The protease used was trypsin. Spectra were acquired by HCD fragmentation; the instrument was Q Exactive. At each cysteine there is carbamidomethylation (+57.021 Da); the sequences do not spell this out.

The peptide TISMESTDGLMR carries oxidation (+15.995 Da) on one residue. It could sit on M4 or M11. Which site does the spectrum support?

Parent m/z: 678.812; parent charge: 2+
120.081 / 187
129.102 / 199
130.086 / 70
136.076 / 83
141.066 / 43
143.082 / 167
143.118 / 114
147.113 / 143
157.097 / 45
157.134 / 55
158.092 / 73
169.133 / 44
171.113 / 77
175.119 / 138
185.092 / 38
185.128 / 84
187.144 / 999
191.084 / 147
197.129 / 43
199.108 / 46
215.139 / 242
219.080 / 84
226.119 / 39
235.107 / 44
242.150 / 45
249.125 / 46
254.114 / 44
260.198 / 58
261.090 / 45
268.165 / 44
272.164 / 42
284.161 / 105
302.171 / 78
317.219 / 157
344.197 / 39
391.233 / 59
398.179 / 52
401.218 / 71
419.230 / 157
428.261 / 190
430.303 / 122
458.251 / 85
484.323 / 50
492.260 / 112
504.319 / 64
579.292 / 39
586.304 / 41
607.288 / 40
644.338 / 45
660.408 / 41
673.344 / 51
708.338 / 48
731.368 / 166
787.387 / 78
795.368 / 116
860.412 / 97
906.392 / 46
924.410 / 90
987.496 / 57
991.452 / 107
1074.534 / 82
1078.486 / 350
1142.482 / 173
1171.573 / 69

The peptide is TISMESTDGLM[Oxidation]R; the site is M11. The site that agrees with y4 at 492.260, y7 at 795.368 and y8 at 924.410 is M11 and not M4.

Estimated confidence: 99%
What each peak is: a2 at 187.144; y10-CH4SO at 1078.486; b2 at 215.139; y4-CH4SO at 428.261; y10 at 1142.482; y7-CH4SO at 731.368; y1 at 175.119; y7 at 795.368; y4 at 492.260; y9-CH4SO at 991.452; b3-H2O at 284.161; y8-CH4SO at 860.412; y8 at 924.410; b3 at 302.171; y1-NH3 at 158.092; y6 at 708.338; y8-H2O at 906.392; y6-CH4SO at 644.338; b2-H2O at 197.129; y5 at 607.288